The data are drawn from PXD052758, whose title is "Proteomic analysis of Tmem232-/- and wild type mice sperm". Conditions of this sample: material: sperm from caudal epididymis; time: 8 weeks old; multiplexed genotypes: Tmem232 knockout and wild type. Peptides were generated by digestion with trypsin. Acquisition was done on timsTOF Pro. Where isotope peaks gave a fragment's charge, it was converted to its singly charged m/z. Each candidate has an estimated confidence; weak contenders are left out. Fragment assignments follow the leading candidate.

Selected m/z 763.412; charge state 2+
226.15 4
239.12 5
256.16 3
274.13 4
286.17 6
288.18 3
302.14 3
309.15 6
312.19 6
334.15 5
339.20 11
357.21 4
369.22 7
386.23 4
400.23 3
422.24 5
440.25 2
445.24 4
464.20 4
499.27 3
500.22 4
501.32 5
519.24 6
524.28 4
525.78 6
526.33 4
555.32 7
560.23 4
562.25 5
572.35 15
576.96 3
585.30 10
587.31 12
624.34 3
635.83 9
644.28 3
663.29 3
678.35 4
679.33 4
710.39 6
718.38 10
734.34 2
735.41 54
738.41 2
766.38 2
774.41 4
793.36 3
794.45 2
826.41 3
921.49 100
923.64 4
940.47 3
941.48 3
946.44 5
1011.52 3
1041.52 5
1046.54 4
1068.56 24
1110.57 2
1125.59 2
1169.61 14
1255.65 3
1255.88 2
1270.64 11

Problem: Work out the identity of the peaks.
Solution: 256.16 is b3+, 286.17 is internal ALT, 334.15 is internal FW, 339.20 is b4-H2O+, 357.21 is b4+, 440.25 is b5-H2O+, 501.32 is y4+, 525.78 is y8-H2O++, 555.32 is y5-NH3+, 572.35 is y5+, 585.30 is y9++, 587.31 is b6-H2O+, 635.83 is y10++, 718.38 is y6-NH3+, 735.41 is y6+, 921.49 is y7+, 1068.56 is y8+, 1169.61 is y9+, 1270.64 is y10+

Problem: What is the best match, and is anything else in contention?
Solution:
1. AALTTFWYATRPK (0.99)

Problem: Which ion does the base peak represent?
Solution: The ion observed at m/z 921.49 is y7+. It represents the last 7 residues (WYATRPK), charge 1+.

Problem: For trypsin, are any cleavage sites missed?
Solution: No missed cleavages.

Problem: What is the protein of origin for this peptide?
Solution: Long-chain-fatty-acid--CoA ligase 1 (Acsl1, P41216), residues 37 to 49.

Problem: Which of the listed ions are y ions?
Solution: y4, y5, y6, y7, y8, y9 and y10.